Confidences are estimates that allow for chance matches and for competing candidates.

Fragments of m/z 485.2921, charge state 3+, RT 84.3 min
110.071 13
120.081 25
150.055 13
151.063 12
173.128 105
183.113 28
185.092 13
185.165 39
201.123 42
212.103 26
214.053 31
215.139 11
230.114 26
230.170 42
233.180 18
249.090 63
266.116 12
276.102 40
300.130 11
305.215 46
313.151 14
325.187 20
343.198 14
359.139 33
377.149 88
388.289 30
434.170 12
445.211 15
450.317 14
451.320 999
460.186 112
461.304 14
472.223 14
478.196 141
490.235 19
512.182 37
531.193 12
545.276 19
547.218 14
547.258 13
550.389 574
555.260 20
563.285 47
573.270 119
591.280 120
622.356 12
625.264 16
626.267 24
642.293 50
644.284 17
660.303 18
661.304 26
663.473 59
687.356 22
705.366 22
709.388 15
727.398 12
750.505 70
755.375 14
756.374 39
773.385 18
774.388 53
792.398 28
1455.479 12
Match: TM[Oxidation]QTLLSLVK[TMTpro]
Probability correct: 0.99
Other candidates: none
Theoretical neutral mass: 1452.8546 Da
Error: -0.1 ppm
Measured neutral mass: 1452.854 Da
Stretches of unproven order: T1-M2
Explained peaks: int. LS-CO at 173.128 | int. LS-H2O at 183.113 | b2-CH4SO at 185.092 | int. LS at 201.123 | int. QT-H2O at 212.103 | int. TL at 215.139 | int. QT at 230.114 | b2 at 249.090 | int. M[Oxidation]Q at 276.102 | tag ion at 305.215 | b3-CH4SO at 313.151 | int. QTL-H2O at 325.187 | int. QTL at 343.198 | b3-H2O at 359.139 | b3 at 377.149 | y1 at 451.320 | b4-H2O at 460.186 | b4 at 478.196 | int. M[Oxidation]QTL at 490.235 | y2 at 550.389 | a5 at 563.285 | b5-H2O at 573.270 | b5 at 591.280 | y3 at 663.473 | b7-CH4SO at 727.398 | y4 at 750.505 | b7-H2O at 773.385

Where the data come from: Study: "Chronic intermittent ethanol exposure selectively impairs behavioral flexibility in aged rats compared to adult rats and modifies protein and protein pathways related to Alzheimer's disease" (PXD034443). Organism(s): Rattus norvegicus. The digest was prepared with trypsin. Instrument | Q Exactive HF.